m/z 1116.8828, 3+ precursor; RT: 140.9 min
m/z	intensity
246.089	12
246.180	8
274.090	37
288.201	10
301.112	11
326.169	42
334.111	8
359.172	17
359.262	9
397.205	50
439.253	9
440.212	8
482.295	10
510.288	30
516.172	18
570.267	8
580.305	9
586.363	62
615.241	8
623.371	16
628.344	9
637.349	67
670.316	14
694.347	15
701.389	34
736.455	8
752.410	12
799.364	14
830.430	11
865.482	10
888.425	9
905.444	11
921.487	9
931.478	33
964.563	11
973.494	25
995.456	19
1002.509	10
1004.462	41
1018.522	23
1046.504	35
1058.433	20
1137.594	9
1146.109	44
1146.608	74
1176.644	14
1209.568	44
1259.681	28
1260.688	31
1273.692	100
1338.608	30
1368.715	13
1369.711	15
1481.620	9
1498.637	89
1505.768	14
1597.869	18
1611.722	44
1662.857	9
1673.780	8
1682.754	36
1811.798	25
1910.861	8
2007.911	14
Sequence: GQDMGPGGMNIPPSIANNPNIPPDVIHALQAGR, probability 0.90
Chemical formula: C143H230N44O45S2; Precursor error: -7.1 ppm; Cleavages seen: 8 of 32; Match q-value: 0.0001; Protein match: Myelin expression factor 2 (MYEF2, A0A671XRN9); Precursor neutral mass: 3347.627 Da; Order not shown by the fragments: G1-D3, M4-M9, N10-I11, P12-N18, P19-I21, P23-D24, V25-I26, H27-R33
Marked peaks:
internal-GGM: 246.089
b3: 301.112
internal-MNI: 359.172
internal-PGGMNI: 570.267
y11-NH3 2+: 580.305
y12-H2O 2+: 628.344
y12 2+: 637.349
y7: 752.410
y9: 964.563
b11: 1058.433
y22-NH3 2+: 1137.594
y22 2+: 1146.109
y22 2+ isotope: 1146.608
y11: 1176.644
y24 2+: 1259.681
y12: 1273.692
y15: 1597.869
Further peaks fit a co-eluting peptide: LLPVEALC(cam)EYDTEDGQILR [z=2] - y2 288.201, y5 586.363, b6 623.371, y6 701.389, b7 736.455, y7 830.430, y8 931.478, y9 1046.504, y10 1209.568, y11 1338.608, y12 1498.637, y13 1611.722, y14 1682.754, y15 1811.798, y16 1910.861, y17 2007.911

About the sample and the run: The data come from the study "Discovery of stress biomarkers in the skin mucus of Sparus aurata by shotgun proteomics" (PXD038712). The biological source of the sample is Sparus aurata. Sample conditions: material: skin mucus; treatment: hypoxia. The digest was prepared with trypsin. Spectra were acquired on Q Exactive.